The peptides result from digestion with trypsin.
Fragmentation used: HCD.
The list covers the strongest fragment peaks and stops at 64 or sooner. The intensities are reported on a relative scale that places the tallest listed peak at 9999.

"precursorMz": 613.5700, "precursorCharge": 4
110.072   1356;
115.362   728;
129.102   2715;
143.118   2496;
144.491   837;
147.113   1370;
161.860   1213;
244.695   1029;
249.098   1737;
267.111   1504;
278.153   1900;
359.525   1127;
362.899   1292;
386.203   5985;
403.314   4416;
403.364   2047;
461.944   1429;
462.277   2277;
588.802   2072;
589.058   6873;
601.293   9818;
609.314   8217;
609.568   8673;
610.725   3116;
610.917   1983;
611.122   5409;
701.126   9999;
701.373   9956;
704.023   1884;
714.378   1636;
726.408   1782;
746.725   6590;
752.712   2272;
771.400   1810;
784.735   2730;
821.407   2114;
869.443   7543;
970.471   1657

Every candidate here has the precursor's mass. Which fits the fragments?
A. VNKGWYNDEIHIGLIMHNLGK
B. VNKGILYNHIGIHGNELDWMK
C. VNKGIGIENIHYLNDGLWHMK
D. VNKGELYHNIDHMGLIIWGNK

C = VNKGIGIENIHYLNDGLWHMK. Ion matches (b and y): 4 for A, 6 for B, 12 for C and 4 for D.

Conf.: high
Peak assignments:
601.293  y4
609.568  parent-NH3⁴⁺+i
609.314  parent-NH3⁴⁺
869.443  b16²⁺
746.725  y19³⁺
386.203  y6²⁺
784.735  y20³⁺
129.102  y1-H2O
588.802  y20⁴⁺
278.153  y2
704.023  y18³⁺
771.400  y6
726.408  b13²⁺
970.471  y16²⁺
714.378  y5
147.113  y1
110.072  immonium H